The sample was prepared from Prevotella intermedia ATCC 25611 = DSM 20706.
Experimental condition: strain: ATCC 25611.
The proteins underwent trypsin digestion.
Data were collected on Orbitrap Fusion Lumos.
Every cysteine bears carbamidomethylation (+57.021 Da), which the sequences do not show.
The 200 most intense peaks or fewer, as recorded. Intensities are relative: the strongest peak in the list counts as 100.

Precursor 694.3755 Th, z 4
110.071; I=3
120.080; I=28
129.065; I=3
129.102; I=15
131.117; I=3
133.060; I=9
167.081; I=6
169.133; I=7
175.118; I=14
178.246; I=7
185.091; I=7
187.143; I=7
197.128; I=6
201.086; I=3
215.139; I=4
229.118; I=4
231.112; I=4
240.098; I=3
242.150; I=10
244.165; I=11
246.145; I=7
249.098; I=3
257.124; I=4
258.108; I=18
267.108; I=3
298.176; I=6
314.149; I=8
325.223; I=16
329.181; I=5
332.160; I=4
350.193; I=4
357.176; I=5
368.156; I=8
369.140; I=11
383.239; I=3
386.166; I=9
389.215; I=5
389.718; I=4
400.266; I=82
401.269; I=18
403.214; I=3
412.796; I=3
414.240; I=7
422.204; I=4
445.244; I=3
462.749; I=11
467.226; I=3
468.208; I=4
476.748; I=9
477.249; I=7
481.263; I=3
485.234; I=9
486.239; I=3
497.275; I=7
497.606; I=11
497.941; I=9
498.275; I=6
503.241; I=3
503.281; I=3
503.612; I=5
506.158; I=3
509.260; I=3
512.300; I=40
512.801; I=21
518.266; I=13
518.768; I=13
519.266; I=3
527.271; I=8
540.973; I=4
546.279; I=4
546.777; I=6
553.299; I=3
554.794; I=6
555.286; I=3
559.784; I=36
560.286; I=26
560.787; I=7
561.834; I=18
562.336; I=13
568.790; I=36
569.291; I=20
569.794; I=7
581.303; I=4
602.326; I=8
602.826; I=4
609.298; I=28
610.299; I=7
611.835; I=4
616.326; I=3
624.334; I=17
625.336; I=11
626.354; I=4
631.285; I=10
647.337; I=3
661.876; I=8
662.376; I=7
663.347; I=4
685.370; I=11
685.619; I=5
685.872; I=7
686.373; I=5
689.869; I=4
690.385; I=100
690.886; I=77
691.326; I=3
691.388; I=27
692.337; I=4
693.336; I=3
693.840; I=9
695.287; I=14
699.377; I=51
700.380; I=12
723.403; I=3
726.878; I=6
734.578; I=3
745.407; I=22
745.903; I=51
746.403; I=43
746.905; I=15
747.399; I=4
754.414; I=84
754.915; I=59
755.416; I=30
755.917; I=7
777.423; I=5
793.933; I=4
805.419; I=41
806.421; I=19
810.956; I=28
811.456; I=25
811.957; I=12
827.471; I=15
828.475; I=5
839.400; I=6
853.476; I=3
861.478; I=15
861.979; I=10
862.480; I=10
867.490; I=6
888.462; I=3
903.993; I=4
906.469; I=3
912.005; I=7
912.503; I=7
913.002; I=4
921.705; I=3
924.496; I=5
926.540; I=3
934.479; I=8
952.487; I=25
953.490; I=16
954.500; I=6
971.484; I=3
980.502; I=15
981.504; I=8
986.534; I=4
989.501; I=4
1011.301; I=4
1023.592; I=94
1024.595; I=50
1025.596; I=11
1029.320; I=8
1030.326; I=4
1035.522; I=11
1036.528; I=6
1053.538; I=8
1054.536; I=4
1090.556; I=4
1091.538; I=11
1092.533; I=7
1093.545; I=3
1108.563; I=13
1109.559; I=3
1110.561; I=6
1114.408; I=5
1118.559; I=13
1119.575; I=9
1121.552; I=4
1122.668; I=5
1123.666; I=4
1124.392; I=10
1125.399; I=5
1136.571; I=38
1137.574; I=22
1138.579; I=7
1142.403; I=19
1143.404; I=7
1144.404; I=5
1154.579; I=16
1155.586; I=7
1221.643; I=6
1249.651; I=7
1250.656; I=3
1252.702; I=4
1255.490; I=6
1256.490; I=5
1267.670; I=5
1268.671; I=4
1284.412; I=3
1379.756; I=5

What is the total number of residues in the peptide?
It has 25 residues.

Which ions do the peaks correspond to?
175.118 (y1 +R), 400.266 (y3 +PK), 602.326 (y5 +SD), 699.377 (y6 +P), 350.193 (y6++), 827.471 (y7 +K), 414.240 (y7++), 926.540 (y8 +V), 1023.592 (y9 +P), 512.300 (y9++), 1122.668 (y10 +V), 561.834 (y10++), 626.354 (y11++ +E), 661.876 (y12++ +A), 1379.756 (y13 +G), 690.385 (y13++), 754.414 (y14++ +Q), 503.281 (y14+++), 810.956 (y15++ +I), 540.973 (y15+++), 861.478 (y16++ +T), 912.005 (y17++ +T), 242.150 (b2 +LQ), 609.298 (b5 +EHT), 805.419 (b7 +PV), 403.214 (b7++), 952.487 (b8 +F), 476.748 (b8++), 1053.538 (b9 +T), 527.271 (b9++), 1154.579 (b10 +T), 1267.670 (b11 +I), 726.878 (b13++ +QG), 383.239 (y3-NH3), 745.407 (y14-H2O++), 745.903 (y14-NH3++), 934.479 (b8-H2O), 1035.522 (b9-H2O), 518.266 (b9-H2O++), 1136.571 (b10-H2O), 568.790 (b10-H2O++), 1249.651 (b11-H2O), 581.303 (a5), 777.423 (a7), 924.496 (a8), 689.869 (parent-H2O++++), 129.065 (int GA), 167.081 (int PS-H2O), 169.133 (int PV-CO), 185.091 (int PS), 187.143 (int TI-CO), 197.128 (int PV), 201.086 (int AE), 215.139 (int TI), 229.118 (int EV), 240.098 (int QE-H2O), 249.098 (int EH-H2O), 257.124 (int QGA), 258.108 (int QE), 267.108 (int EH), 298.176 (int TPV), 325.223 (int PVK), 357.176 (int GAEV), 368.156 (int EHT), 386.166 (int QGAE), 445.244 (int TPVF), 624.334 (int PVKPSD), 110.071 (immonium H), 120.080 (immonium F), 401.269 (y3 isotope), 477.249 (b8++ isotope), 503.612 (y14+++ isotope), 512.801 (y9++ isotope), 518.768 (b9-H2O++ isotope), 519.266 (b9-H2O++ 2nd isotope), 562.336 (y10++ isotope), 569.291 (b10-H2O++ isotope), 569.794 (b10-H2O++ 2nd isotope), 610.299 (b5 isotope), 625.336 (int PVKPSD isotope), 662.376 (y12++ isotope), 690.886 (y13++ isotope), 691.388 (y13++ 2nd isotope), 700.380 (y6 isotope), 746.403 (y14-NH3++ isotope), 746.905 (y14-NH3++ 2nd isotope), 754.915 (y14++ isotope), 755.416 (y14++ 2nd isotope), 755.917 (y14++ 3rd isotope), 806.421 (b7 isotope), 811.456 (y15++ isotope), 811.957 (y15++ 2nd isotope), 828.475 (y7 isotope), 861.979 (y16++ isotope), 862.480 (y16++ 2nd isotope), 912.503 (y17++ isotope), 913.002 (y17++ 2nd isotope), 953.490 (b8 isotope), 954.500 (b8 2nd isotope), 1024.595 (y9 isotope), 1025.596 (y9 2nd isotope), 1036.528 (b9-H2O isotope), 1054.536 (b9 isotope), 1123.666 (y10 isotope), 1137.574 (b10-H2O isotope), 1138.579 (b10-H2O 2nd isotope), 1155.586 (b10 isotope), 1250.656 (b11-H2O isotope), 1268.671 (b11 isotope)

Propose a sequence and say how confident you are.
LQEHTPVFTTIQGAEVPVKPSDPKR (almost certain, 99%)

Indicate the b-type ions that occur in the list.
b2, b5, b7, b8, b9, b10, b11 and b13.

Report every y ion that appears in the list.
y1, y3, y5, y6, y7, y8, y9, y10, y11, y12, y13, y14, y15, y16 and y17.

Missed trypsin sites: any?
Total missed: 1 (after K24).

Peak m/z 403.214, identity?
m/z 403.214 is assigned as b7++, that is, the first 7 residues (LQEHTPV), charge 2+.